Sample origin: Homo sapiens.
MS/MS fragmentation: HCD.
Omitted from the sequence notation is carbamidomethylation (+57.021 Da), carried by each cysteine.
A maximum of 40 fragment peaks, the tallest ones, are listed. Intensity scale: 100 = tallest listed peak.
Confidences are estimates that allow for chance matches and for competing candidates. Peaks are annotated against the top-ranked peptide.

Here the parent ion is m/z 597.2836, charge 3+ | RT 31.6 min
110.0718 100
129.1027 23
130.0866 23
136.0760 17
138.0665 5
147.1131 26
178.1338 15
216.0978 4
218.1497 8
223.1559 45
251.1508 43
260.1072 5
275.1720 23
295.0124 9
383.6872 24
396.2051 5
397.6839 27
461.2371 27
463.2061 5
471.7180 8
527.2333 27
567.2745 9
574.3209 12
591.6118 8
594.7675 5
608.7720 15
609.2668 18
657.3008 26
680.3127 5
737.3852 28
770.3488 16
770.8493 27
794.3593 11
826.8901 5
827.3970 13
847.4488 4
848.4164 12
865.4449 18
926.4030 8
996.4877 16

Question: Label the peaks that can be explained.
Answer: imm. H 110.07; a2 223.16; b2 251.15; y7 737.39; b6++ 397.68; y5 461.24; b8++ 527.23; y13++ iso1 770.85; b5 657.30; y1 147.11; y3 275.17; y1-NH3 130.09; y1-H2O 129.10; y8 865.44; imm. Y 136.08; y9 996.49; y13++ 770.35; y6 574.32; y8-NH3 848.42; b6 794.36; y10++ 567.27; precursor-NH3+++ 591.61; y2 218.15; b7++ 463.21; b3-H2O 396.21; internal MQ 260.11; y14++ 826.89

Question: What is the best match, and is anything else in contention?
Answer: HLYQDHMQYIGEGAK 0.99

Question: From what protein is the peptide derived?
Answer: Protein Wnt-5a (WNT5A, P41221), residues 84 to 98.

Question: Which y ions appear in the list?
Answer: y1, y2, y3, y5, y6, y7, y8, y9, y10, y13 and y14.

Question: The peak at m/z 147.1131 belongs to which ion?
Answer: Peak at m/z 147.1131, assigned y1: the last residue (K), charge 1+.